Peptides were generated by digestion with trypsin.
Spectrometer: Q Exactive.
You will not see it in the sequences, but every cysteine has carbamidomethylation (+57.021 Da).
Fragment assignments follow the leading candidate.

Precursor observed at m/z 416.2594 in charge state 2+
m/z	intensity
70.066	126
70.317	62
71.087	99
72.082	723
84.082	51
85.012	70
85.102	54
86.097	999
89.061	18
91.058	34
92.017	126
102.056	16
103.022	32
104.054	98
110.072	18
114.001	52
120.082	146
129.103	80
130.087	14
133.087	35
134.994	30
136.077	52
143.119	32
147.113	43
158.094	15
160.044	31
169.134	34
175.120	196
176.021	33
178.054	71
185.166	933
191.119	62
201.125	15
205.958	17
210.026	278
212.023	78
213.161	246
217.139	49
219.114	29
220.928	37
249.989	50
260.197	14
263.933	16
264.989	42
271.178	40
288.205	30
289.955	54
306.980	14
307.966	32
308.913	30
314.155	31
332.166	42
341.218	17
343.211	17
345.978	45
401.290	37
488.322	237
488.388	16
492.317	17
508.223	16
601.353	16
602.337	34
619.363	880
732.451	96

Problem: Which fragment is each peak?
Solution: 175.120: y1; 288.205: y2; 401.290: y3; 488.322: y4; 619.363: y5; 732.451: y6; 213.161: b2; 158.094: y1-NH3; 271.178: y2-NH3; 601.353: y5-H2O; 602.337: y5-NH3; 185.166: a2; 201.125: int. SL; 314.155: int. IMS-H2O; 332.166: int. IMS; 72.082: immonium V; 86.097: immonium L/I; 104.054: immonium M

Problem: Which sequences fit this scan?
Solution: VIMSLLR
Certainty: 0.99
Not ruled out: none

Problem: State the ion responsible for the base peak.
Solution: At m/z 86.097: immonium L/I, corresponding to the immonium ion of leucine or isoleucine.

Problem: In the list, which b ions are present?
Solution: b2.

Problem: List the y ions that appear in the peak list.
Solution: y1, y2, y3, y4, y5 and y6.

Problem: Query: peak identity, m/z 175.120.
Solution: m/z 175.120 = y1; the last residue (R), charge 1+.